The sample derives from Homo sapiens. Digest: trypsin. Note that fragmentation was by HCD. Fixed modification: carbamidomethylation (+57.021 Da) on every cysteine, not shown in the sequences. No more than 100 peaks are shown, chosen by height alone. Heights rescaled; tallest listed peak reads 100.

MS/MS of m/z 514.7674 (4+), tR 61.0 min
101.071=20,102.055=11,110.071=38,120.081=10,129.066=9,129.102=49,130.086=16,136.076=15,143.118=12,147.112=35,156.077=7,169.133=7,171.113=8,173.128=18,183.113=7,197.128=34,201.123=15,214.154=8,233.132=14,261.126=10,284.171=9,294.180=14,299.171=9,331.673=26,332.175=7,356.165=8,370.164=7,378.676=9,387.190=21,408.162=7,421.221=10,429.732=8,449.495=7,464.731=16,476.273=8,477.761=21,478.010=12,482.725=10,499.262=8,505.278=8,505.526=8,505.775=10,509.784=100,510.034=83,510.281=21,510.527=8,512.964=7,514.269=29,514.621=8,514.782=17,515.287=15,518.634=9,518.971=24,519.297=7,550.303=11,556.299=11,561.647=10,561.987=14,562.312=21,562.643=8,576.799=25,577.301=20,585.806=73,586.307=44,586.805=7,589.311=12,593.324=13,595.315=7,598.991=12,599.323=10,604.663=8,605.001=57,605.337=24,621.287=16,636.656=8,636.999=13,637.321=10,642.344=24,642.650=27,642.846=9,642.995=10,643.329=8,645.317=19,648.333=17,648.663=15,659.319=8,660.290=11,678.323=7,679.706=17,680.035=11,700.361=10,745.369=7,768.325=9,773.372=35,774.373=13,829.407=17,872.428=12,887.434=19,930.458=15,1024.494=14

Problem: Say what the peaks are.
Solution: y1 +K = 147.112; y2 +H = 284.171; y10^2 = 585.806; y11^2 +I = 642.344; y16^3 = 648.333; b5 = 645.317; b6 +Q = 773.372; b6^2 = 387.190; b16^3 = 637.321; y1-H2O = 129.102; y1-NH3 = 130.086; y10-H2O^2 = 576.799; b6-NH3^2 = 378.676; b12-NH3^2 = 678.323; QIG internal = 299.171; NDRL internal = 499.262; imm Q = 101.071; imm H = 110.071; y10-H2O^2 13C = 577.301; y10^2 13C = 586.307; y10^2 13C2 = 586.805; y11^2 13C = 642.846; y16^3 13C = 648.663; b6 13C = 774.373

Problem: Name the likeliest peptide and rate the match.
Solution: LCRTNQIGTVNDRLMHK
Probability: 0.99

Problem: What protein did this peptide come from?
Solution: IST1 homolog (IST1, P53990), residues 135 to 151.